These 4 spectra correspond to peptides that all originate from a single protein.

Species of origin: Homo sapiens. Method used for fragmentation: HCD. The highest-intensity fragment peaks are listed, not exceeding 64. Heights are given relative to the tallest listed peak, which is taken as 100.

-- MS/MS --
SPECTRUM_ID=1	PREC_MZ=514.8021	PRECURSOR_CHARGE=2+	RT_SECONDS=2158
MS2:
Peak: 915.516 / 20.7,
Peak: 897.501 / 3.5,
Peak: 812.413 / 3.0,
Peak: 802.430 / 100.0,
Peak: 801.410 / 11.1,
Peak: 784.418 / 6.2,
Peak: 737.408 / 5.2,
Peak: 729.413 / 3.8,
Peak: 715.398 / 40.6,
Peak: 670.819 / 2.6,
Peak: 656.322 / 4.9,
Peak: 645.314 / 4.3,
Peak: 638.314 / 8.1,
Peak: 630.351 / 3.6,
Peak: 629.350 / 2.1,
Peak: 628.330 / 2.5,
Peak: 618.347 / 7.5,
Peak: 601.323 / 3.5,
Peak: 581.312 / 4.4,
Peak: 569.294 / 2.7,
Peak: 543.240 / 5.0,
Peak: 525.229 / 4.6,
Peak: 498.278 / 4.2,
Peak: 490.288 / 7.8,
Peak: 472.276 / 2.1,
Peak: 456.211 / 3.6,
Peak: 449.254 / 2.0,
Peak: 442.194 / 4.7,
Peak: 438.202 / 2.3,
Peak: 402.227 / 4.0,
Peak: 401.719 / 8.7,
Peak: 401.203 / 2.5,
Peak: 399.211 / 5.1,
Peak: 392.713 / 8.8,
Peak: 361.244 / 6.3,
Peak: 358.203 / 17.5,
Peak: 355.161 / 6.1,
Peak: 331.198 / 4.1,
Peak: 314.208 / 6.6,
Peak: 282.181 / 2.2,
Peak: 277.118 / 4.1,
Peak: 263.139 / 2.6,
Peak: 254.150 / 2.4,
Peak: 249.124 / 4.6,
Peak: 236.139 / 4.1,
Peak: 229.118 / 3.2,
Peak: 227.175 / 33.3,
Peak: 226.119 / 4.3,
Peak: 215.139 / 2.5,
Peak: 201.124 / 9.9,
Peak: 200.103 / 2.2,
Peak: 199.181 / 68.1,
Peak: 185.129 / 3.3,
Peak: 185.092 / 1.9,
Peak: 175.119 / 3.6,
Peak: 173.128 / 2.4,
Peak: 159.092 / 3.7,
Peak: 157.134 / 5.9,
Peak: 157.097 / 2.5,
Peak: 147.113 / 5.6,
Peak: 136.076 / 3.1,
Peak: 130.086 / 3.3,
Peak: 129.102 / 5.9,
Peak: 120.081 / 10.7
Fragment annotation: 129.102 = y1-H2O, 130.086 = y1-NH3, 147.113 = y1, 157.097 = internal-SP-CO, 173.128 = internal-LS-CO, 185.092 = internal-SP, 199.181 = a2, 201.124 = internal-LS, 215.139 = internal-TL, 226.119 = internal-PQ, 227.175 = b2, 314.208 = b3, 355.161 = internal-PQE, 358.203 = y6++, 361.244 = y3, 392.713 = y7-H2O++, 401.719 = y7++, 442.194 = internal-SPQE, 449.254 = y8-H2O++, 456.211 = internal-PQET, 472.276 = y4-H2O, 490.288 = y4, 569.294 = internal-PQETL, 601.323 = y5-NH3, 618.347 = y5, 715.398 = y6, 784.418 = y7-H2O, 802.430 = y7, 897.501 = y8-H2O, 915.516 = y8
Best candidate: ILSPQETLK
Estimated probability: 0.99
Runners-up: nothing close

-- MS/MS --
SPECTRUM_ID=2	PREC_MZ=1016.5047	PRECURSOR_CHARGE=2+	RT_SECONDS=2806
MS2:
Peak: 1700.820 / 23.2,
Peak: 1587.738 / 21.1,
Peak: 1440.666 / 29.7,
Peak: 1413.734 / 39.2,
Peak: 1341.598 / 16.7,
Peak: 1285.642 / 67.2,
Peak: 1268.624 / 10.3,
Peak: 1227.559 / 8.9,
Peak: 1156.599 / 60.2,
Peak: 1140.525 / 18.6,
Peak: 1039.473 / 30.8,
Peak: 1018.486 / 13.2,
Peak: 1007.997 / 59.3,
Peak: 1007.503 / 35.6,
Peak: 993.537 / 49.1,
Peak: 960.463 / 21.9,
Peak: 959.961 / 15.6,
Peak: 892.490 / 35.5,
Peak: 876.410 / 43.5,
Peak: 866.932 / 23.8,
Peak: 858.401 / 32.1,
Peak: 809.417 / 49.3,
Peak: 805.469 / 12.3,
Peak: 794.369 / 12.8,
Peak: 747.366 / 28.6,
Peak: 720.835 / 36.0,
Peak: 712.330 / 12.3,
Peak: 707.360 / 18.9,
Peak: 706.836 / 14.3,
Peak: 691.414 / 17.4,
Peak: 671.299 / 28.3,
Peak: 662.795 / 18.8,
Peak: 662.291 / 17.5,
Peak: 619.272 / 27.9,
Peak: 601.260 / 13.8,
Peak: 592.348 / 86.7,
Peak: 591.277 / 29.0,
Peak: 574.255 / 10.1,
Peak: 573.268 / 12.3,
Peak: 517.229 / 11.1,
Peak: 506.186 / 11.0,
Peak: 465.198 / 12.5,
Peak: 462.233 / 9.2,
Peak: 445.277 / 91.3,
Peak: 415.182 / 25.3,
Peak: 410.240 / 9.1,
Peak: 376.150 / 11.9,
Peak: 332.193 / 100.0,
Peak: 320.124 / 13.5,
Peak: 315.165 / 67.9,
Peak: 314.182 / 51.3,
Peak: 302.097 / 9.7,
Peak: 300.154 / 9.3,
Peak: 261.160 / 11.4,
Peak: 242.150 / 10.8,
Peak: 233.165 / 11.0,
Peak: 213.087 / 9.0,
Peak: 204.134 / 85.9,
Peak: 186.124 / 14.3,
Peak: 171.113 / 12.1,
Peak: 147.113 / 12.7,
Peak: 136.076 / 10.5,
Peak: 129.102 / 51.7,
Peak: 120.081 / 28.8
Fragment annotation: 120.081 = immonium F, 129.102 = y1-H2O, 136.076 = immonium Y, 147.113 = y1, 171.113 = b2, 186.124 = y2-H2O, 204.134 = y2, 233.165 = internal-FL-CO, 242.150 = internal-LQ, 261.160 = internal-FL, 300.154 = b3, 302.097 = internal-GED, 314.182 = y3-H2O, 315.165 = y3-NH3, 320.124 = internal-DGF, 332.193 = y3, 415.182 = b4, 445.277 = y4, 462.233 = internal-GFKE, 591.277 = a6, 592.348 = y5, 601.260 = b6-H2O, 619.272 = b6, 662.291 = b12-H2O++, 662.795 = b12-H2O++ isotope, 671.299 = b12++, 691.414 = y6, 720.835 = b13++, 747.366 = b7, 794.369 = b14++, 809.417 = y14++, 858.401 = b8-H2O, 866.932 = y15++, 876.410 = b8, 892.490 = y8, 959.961 = y17++, 960.463 = y17++ isotope, 993.537 = y9, 1007.503 = p-H2O++, 1007.997 = p-NH3++, 1039.473 = b9, 1140.525 = b10, 1156.599 = y10, 1227.559 = b11, 1268.624 = y11-NH3, 1285.642 = y11, 1341.598 = b12, 1413.734 = y12, 1440.666 = b13, 1587.738 = b14, 1700.820 = b15
Best candidate: LGEDGFKEYTSNVFLQGK
Estimated probability: 0.99
Runners-up: nothing close

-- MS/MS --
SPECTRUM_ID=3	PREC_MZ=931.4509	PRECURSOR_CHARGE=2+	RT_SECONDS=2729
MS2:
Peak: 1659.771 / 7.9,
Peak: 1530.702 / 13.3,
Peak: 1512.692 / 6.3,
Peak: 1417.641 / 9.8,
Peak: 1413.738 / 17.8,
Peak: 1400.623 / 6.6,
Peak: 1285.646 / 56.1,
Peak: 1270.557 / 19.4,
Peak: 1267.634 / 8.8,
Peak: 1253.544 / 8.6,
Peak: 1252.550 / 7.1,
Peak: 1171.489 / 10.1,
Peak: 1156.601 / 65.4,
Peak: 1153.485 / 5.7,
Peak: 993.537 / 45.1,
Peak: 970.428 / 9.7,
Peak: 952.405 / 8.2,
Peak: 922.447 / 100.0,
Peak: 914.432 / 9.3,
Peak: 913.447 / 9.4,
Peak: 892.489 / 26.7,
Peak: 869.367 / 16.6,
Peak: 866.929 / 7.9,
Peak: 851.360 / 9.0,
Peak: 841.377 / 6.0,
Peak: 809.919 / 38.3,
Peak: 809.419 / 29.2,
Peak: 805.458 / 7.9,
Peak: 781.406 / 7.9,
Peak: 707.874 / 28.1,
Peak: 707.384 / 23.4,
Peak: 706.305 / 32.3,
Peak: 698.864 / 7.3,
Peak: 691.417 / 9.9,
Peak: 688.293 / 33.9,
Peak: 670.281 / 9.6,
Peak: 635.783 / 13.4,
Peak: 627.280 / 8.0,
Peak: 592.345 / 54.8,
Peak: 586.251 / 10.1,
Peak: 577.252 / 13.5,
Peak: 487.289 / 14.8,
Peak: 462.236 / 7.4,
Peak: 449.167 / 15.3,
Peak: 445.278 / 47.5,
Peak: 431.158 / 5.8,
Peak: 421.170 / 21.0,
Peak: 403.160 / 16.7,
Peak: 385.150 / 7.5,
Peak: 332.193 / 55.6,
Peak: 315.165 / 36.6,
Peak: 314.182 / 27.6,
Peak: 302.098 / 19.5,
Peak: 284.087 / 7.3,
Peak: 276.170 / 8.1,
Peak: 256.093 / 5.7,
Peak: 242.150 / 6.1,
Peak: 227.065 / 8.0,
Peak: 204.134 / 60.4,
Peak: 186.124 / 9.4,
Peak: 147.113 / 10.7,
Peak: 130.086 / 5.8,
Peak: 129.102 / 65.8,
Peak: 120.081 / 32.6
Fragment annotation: 120.081 = immonium F, 129.102 = y1-H2O, 130.086 = y1-NH3, 147.113 = y1, 186.124 = y2-H2O, 204.134 = y2, 227.065 = b2-H2O, 242.150 = internal-LQ, 276.170 = internal-FK, 284.087 = b3-H2O, 302.098 = b3, 314.182 = y3-H2O, 315.165 = y3-NH3, 332.193 = y3, 421.170 = a4, 431.158 = b4-H2O, 445.278 = y4, 449.167 = b4, 462.236 = internal-GFKE, 586.251 = b10++, 592.345 = y5, 635.783 = b11++, 688.293 = b6-H2O, 691.417 = y6, 698.864 = y12-NH3++, 706.305 = b6, 805.458 = y7, 809.419 = y14++, 809.919 = y14++ isotope, 841.377 = a7, 851.360 = b7-H2O, 866.929 = y15++, 869.367 = b7, 892.489 = y8, 922.447 = p-H2O++, 952.405 = b8-H2O, 993.537 = y9, 1153.485 = b10-H2O, 1156.601 = y10, 1171.489 = b10, 1252.550 = b11-H2O, 1253.544 = b11-NH3, 1267.634 = y11-H2O, 1270.557 = b11, 1285.646 = y11, 1413.738 = y12, 1417.641 = b12, 1512.692 = b13-H2O, 1530.702 = b13
Best candidate: EDGFKEYTSNVFLQGK
Estimated probability: 0.99
Runners-up: nothing close

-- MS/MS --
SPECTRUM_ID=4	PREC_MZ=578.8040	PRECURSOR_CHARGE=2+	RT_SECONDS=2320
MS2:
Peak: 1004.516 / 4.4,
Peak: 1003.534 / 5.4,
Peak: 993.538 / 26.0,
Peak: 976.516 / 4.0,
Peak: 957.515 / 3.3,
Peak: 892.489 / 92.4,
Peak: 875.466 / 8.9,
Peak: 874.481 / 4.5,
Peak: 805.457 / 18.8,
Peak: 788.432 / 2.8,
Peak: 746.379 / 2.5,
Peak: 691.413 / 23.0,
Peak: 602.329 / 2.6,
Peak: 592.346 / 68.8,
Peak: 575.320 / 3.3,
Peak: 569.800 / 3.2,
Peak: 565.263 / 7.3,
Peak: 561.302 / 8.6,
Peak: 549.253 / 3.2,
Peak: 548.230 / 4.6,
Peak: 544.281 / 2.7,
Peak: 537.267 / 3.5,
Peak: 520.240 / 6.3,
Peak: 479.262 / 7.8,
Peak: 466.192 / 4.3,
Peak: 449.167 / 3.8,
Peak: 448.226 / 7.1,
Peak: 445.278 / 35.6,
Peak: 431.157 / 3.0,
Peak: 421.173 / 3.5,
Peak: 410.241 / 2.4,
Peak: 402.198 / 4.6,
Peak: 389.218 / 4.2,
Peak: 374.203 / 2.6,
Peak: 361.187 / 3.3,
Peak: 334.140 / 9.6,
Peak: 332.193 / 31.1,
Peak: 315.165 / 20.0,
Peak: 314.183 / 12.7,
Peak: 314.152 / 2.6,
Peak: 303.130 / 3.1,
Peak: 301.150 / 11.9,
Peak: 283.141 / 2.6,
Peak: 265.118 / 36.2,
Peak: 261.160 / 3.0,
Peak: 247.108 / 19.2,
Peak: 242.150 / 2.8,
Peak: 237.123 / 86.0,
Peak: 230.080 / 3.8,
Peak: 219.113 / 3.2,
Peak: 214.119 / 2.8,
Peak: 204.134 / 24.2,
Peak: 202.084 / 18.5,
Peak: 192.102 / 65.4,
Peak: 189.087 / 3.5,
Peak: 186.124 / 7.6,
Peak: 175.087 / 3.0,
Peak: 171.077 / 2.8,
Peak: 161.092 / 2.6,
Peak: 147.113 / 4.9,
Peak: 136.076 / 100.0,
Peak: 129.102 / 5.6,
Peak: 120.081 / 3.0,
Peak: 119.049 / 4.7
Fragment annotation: 120.081 = immonium F, 129.102 = y1-H2O, 136.076 = immonium Y, 147.113 = y1, 161.092 = internal-TS-CO, 171.077 = internal-TS-H2O, 186.124 = y2-H2O, 189.087 = internal-TS, 202.084 = internal-SN, 204.134 = y2, 214.119 = internal-NV, 237.123 = a2, 242.150 = internal-LQ, 247.108 = b2-H2O, 261.160 = internal-FL, 265.118 = b2, 283.141 = internal-SNV-H2O, 301.150 = internal-SNV, 303.130 = internal-TSN, 314.183 = y3-H2O, 315.165 = y3-NH3, 332.193 = y3, 334.140 = b3-H2O, 361.187 = internal-NVF, 389.218 = internal-FLQ, 402.198 = internal-TSNV, 445.278 = y4, 449.167 = b4-NH3, 466.192 = b4, 537.267 = a5, 548.230 = b5-NH3, 565.263 = b5, 569.800 = p-H2O++, 575.320 = y5-NH3, 592.346 = y5, 691.413 = y6, 788.432 = y7-NH3, 805.457 = y7, 874.481 = y8-H2O, 875.466 = y8-NH3, 892.489 = y8, 976.516 = y9-NH3, 993.538 = y9
Best candidate: YTSNVFLQGK
Estimated probability: 0.99
Runners-up: nothing close

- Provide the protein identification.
  Mitochondrial genome maintenance exonuclease 1 (MGME1, Q9BQP7).

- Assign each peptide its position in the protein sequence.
  LGEDGFKEYTSNVFLQGK (160-177), EDGFKEYTSNVFLQGK (162-177), YTSNVFLQGK (168-177), ILSPQETLK (186-194).

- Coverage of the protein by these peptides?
  Sequence coverage: 27/344 residues, 8%.